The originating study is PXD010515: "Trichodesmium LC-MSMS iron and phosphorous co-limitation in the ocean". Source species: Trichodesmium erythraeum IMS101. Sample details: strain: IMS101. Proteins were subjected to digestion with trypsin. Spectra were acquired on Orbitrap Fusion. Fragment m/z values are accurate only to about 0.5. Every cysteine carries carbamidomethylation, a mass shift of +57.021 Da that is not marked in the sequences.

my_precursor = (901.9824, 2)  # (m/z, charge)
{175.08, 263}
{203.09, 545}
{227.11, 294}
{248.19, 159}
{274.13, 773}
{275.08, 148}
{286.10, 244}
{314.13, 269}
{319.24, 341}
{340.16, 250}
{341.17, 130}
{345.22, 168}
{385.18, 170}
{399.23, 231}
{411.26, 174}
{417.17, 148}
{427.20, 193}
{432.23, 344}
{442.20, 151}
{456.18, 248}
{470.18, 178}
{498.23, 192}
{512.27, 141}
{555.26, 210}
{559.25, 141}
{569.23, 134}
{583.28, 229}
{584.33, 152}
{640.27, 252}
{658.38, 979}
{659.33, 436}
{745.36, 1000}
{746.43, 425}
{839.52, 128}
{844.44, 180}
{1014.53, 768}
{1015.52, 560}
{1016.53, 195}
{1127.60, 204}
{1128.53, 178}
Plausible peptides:
* AMAVDTSILGVSPEIATK	secure
Elemental formula: C78H135N19O27S; Share of listed intensity explained: 68%; Bond coverage: 10 of 17; Protein's organism: Trichodesmium erythraeum; Residues the ladder does not order: A1-M2, V4-S7, L9-G10, P13-E14, T17-K18
Fragment assignments: 175.08 = a2; 203.09 = b2; 248.19 = y2; 274.13 = b3; 319.24 = y3; 345.22 = a4; 432.23 = y4; 442.20 = y9-H2O 2+; 470.18 = b5-H2O; 555.26 = y11-H2O 2+; 640.27 = y6-H2O; 658.38 = y6; 659.33 = y6 isotope; 745.36 = y7; 746.43 = y7 isotope; 844.44 = y8; 1014.53 = y10; 1015.52 = y10 isotope; 1127.60 = y11; 1128.53 = y11 isotope